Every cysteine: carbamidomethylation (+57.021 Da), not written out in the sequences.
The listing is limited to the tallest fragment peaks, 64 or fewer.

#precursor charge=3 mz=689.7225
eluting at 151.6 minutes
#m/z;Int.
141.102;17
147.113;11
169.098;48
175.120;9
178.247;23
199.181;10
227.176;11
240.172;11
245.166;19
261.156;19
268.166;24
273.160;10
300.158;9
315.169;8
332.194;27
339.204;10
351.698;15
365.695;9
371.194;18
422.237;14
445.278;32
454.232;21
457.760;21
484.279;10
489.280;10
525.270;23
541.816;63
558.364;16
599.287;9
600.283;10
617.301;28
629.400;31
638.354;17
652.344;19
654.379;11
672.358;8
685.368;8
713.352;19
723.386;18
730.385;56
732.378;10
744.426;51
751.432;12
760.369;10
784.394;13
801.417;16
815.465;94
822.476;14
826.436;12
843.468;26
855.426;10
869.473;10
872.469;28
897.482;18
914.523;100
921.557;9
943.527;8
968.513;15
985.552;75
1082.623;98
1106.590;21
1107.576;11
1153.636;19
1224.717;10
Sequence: LLEM(+15.99)NLLAAPAVADAILANK, very strong
Elemental formula: C92H159N23O28S | Calculated mass: 2066.1446 Da | Mass error: +0.5 ppm | Explained intensity: 71% | Cleavages seen: 14 of 19 | Protein match: Probable clathrin heavy chain 1 (chc-1, P34574) | Position in protein: 586-605 | Protein's organism: Caenorhabditis elegans
Annotation: 147.113 = y1 +K, 261.156 = y2 +N, 332.194 = y3 +A, 445.278 = y4 +L, 558.364 = y5 +I, 629.400 = y6 +A, 744.426 = y7 +D, 815.465 = y8 +A, 914.523 = y9 +V, 1082.623 = y11 +PA, 541.816 = y11++, 227.176 = b2 +LL, 617.301 = b5 +EM(+15.99)N, 730.385 = b6 +L, 843.468 = b7 +L, 985.552 = b9 +AA, 1153.636 = b11 +PA, 315.169 = y3-NH3, 484.279 = y10-H2O++, 599.287 = b5-H2O, 713.352 = b6-NH3, 826.436 = b7-NH3, 897.482 = b8-NH3, 968.513 = b9-NH3, 199.181 = a2, 141.102 = int AP-CO, 169.098 = int AP, 268.166 = int PAV, 300.158 = int DAI, 339.204 = int APAV, 371.194 = int ADAI, 454.232 = int PAVAD, 525.270 = int PAVADA

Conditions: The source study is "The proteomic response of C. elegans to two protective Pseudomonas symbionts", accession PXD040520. The sample originates from Caenorhabditis elegans. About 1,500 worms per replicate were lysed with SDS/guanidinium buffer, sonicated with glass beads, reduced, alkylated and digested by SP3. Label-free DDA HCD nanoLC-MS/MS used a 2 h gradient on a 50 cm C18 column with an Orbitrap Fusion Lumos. Sample details: material: whole body; genotype: wild type; treatment: Escherichia coli OP50 (control); time: 12 h post L4 (young adult); medium: peptone-free medium plates. Proteolysis: trypsin. Instrument: Orbitrap Fusion Lumos (fragmentation by HCD).